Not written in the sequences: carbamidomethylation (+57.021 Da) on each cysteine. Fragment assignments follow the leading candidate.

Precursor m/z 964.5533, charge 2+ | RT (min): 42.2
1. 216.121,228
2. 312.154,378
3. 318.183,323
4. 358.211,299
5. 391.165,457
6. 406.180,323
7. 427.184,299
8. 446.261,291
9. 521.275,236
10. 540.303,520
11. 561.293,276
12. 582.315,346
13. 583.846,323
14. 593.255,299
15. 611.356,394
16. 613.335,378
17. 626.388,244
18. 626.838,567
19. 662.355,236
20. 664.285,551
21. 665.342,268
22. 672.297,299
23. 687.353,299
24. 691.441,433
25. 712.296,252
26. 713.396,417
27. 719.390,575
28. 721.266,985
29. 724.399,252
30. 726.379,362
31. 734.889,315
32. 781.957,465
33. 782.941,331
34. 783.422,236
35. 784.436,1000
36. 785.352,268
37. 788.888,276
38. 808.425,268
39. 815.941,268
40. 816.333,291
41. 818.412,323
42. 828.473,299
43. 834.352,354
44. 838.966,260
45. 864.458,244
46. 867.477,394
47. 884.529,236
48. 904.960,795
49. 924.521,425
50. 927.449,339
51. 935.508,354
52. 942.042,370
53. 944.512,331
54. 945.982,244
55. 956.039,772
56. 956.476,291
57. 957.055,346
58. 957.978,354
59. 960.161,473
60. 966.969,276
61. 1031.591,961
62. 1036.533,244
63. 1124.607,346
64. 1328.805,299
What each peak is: 1031.591 is y9 | 1328.805 is y12 | 358.211 is b3 | 713.396 is b6 | 784.436 is b7 | 561.293 is y5-NH3 | 582.315 is b5-H2O | 724.399 is b13-NH3²⁺ | 956.039 is precursor-NH3²⁺
Peptide call: MIINQIAIPDKLNLFGK
Match confidence: 90%
Mass error: -2.3 ppm
Share of listed intensity explained: 19%
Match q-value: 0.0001
Order not fixed by the main ion series: M1-I3, N4-Q5, P9-K17

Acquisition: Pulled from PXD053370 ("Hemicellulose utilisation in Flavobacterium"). Material from Flavobacterium sp. F52 was analysed. Cultures harvested at mid-late growth, lysed by boiling in LDS buffer, single SDS-PAGE gel band excised, reduced/alkylated, trypsin digested; nanoLC-ESI-MS/MS on Orbitrap Fusion, 60 min gradient, 25 cm column; MaxQuant LFQ. Sample details: material: whole cells; medium: minimal A medium with glucose. The peptides come from proteins digested with trypsin. Source instrument: Orbitrap Fusion.